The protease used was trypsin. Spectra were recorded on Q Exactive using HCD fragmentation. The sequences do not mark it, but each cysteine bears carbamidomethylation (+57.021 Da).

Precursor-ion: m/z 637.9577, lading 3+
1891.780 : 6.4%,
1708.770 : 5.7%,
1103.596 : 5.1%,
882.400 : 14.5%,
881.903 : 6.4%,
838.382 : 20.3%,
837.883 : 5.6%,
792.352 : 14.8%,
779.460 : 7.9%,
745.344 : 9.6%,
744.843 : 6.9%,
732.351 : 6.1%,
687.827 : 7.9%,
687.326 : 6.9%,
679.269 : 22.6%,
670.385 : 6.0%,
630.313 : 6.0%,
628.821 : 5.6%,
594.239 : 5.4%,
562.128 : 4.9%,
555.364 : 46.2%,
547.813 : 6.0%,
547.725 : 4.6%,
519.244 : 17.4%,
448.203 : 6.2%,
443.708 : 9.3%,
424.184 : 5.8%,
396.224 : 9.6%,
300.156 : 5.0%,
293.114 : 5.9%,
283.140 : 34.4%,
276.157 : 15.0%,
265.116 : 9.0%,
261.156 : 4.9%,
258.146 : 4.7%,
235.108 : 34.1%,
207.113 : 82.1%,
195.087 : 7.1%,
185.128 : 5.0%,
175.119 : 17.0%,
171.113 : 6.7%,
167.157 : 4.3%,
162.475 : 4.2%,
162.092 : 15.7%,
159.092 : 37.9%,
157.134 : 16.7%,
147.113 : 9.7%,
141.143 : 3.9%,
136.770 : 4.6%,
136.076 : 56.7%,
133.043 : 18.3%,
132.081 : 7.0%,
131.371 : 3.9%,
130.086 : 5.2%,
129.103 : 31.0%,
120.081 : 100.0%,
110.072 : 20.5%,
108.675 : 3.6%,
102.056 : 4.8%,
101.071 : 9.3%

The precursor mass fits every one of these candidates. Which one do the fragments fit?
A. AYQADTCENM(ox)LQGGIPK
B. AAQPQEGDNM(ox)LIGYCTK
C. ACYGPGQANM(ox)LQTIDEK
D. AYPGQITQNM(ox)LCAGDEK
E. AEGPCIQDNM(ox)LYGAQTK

Best fit: D

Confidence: firm
Peak assignments: 101.071 = imm. Q, 102.056 = imm. E, 129.103 = y1-H2O, 130.086 = y1-NH3, 133.043 = imm. C(cam), 136.076 = imm. Y, 147.113 = y1, 207.113 = a2, 235.108 = b2, 258.146 = y2-H2O, 276.157 = y2, 283.140 = internal-PGQ, 396.224 = internal-PGQI, 448.203 = y4, 519.244 = y5, 630.313 = b6, 679.269 = y6, 792.352 = y7